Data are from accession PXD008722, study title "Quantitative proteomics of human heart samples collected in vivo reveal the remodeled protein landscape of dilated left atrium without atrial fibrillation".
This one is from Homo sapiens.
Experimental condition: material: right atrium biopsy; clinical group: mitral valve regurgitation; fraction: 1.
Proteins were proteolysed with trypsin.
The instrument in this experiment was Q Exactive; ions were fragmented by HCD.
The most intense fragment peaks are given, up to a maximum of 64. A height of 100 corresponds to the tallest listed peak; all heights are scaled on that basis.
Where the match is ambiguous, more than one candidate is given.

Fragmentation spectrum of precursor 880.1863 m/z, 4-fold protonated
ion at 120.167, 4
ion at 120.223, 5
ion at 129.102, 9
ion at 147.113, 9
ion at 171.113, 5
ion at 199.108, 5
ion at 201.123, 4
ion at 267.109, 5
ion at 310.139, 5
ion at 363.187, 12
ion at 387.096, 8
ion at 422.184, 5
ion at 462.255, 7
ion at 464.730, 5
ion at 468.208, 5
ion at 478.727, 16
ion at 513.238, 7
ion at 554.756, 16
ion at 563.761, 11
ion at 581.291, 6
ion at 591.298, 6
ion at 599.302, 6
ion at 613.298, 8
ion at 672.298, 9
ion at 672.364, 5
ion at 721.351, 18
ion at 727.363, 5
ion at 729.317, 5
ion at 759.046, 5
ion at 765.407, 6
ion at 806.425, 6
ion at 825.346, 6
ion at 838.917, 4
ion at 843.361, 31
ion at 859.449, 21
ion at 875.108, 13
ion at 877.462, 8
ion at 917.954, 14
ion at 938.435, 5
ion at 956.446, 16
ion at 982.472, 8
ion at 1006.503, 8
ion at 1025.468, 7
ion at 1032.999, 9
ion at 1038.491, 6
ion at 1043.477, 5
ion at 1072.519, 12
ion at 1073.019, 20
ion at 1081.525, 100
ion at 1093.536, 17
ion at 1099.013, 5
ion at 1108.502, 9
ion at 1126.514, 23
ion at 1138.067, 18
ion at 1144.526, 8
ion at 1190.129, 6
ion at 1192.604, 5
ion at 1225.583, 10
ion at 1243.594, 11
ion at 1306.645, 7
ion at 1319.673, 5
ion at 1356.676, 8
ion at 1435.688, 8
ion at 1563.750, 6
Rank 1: EHEYLGNLSTVLPTEGTLQENVSEASKEVSEK
Estimated probability: 99%
Modifications: none | Elemental formula: C150H241N39O58 | Matched intensity: 84% | Bonds covered: 25 of 31 | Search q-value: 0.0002 | Observed mass: 3516.716 Da
Peak labels: y1-18 at 129.10, y1 at 147.11, internal LG at 171.11, internal PT at 199.11, internal LS at 201.12, b2 at 267.11, y3 at 363.19, b7^2 at 422.18, y4 at 462.26, b8^2 at 478.73, b9-18^2 at 513.24, b10-18^2 at 563.76, y5 at 591.30, internal PTEGTL at 599.30, b11-18^2 at 613.30, b5 at 672.30, y20^3 at 721.35, b13^2 at 727.36, b6 at 729.32, y21^3 at 759.05, y7 at 806.43, b7-18 at 825.35, y15^2 at 838.92, b7 at 843.36, y8-18 at 859.45, y8 at 877.46, y17^2 at 917.95, b8-18 at 938.44, b8 at 956.45, y18^2 at 982.47, y9 at 1006.50, b9-18 at 1025.47, y19^2 at 1033.00, b9 at 1043.48, y20-18^2 at 1072.52, y20-17^2 at 1073.02, y20^2 at 1081.53, y10 at 1093.54, b10-18 at 1126.51, y21^2 at 1138.07, b10 at 1144.53, y11 at 1192.60, b11-18 at 1225.58, b11 at 1243.59, y12 at 1306.65, b12 at 1356.68, y13 at 1435.69, y14 at 1563.75